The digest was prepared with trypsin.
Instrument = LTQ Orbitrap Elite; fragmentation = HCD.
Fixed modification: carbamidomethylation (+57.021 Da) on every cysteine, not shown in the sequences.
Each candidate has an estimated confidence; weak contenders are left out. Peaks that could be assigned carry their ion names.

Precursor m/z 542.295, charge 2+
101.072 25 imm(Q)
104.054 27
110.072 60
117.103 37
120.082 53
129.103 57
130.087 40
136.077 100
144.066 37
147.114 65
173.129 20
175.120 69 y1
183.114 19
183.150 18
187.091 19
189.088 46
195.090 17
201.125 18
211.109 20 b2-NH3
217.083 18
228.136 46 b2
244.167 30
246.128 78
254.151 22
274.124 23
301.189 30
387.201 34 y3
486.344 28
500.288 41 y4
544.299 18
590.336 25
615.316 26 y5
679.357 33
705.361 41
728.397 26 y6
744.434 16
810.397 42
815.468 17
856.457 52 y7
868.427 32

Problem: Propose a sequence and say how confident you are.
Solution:
#1 VQQLDLPDR	99%
Another precursor seems to contribute: DTYDAAFGPK [z=2] - y1 147.11, b2 217.08, y2 244.17, y3 301.19, y6 590.34, y7 705.36, y8 868.43